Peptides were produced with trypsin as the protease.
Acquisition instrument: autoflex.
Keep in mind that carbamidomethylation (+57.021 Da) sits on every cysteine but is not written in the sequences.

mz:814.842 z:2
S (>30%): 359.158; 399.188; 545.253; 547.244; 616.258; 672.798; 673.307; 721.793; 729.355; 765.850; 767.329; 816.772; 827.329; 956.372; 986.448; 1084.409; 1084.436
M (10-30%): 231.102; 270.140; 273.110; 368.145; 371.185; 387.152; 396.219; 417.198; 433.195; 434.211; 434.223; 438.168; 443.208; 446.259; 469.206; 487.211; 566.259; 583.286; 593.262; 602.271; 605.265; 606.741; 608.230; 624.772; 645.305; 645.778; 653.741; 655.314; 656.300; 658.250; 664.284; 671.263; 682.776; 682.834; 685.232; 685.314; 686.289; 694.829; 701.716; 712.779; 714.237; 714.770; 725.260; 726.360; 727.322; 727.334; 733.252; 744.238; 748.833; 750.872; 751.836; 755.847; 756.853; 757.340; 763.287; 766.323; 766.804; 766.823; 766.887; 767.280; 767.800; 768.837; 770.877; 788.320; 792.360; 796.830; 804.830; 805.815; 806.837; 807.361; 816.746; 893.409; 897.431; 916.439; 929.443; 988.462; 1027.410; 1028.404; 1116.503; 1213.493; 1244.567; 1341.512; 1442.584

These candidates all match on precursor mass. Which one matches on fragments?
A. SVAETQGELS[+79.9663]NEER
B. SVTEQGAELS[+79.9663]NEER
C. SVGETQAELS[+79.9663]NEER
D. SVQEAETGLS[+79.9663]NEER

B, i.e. SVTEQGAELS[+79.9663]NEER. Number of matched b and y ions: 7 for A, 15 for B, 9 for C and 5 for D.

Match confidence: confident, 99%
Peaks accounted for:
270.140: b3-H2O
399.188: b4-H2O
417.198: b4
545.253: b5
547.244: y4
602.271: b6
606.741: y10^2+
616.258: y5-H3PO4
655.314: b7-H2O
656.300: b7-NH3
671.263: y11^2+
672.798: y12-H3PO4^2+
673.307: b7
712.779: y12-H2O^2+
714.237: y5
721.793: y12^2+
729.355: y6-H3PO4
765.850: precursor-H3PO4^2+
827.329: y6
897.431: b9-H2O
929.443: y8-H3PO4
956.372: y7
986.448: y9-H3PO4
1027.410: y8
1084.436: y9
1341.512: y11
1442.584: y12